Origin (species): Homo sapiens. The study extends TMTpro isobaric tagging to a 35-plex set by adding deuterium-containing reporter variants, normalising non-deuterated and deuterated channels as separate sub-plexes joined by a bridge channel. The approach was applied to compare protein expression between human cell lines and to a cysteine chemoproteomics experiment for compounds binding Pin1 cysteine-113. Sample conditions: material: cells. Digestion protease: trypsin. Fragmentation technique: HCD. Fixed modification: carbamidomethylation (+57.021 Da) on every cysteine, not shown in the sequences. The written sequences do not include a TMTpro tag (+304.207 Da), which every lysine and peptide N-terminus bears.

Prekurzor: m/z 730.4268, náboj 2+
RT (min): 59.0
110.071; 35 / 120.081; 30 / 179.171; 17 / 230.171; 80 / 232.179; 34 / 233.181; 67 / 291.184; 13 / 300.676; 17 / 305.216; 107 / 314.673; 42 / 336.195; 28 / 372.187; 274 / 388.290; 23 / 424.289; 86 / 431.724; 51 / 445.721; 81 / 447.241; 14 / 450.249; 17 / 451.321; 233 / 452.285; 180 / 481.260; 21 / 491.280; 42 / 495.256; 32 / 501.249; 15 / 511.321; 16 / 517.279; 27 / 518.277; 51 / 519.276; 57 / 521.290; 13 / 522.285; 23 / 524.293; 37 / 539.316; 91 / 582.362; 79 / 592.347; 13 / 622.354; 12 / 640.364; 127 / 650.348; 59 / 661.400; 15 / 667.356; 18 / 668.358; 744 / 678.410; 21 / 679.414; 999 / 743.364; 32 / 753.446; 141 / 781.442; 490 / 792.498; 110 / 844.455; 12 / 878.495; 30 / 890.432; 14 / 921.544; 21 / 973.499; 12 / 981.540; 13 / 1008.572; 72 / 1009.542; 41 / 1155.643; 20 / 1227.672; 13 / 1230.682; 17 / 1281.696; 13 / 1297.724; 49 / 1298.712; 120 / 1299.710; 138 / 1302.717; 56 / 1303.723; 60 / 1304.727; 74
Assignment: FSEIPMK
Estimated confidence: high, 99%
Other candidates: none in contention
Modified residues: only the fixed ones; Elemental formula: C55[13C]14H112N10[15N]4O17S; Calculated mass: 1458.8402 Da; Share of listed intensity explained: 67%; Protein: SWI/SNF-related matrix-associated actin-dependent regulator of chromatin subfamily D member 2 (SMARCD2, Q92925); Position in protein: 370-376; Residues whose order the peaks leave open: none
Explained peaks: 120.081: imm F | 305.216: cleaved tag | 424.289: a1 | 451.321: y1 | 452.285: b1 | 511.321: a2 | 539.316: b2 | 582.362: y2 | 640.364: a3 | 650.348: b3-H2O | 661.400: y3-H2O | 668.358: b3 | 679.414: y3 | 753.446: a4 | 781.442: b4 | 792.498: y4 | 878.495: b5 | 921.544: y5 | 981.540: a6 | 1008.572: y6 | 1009.542: b6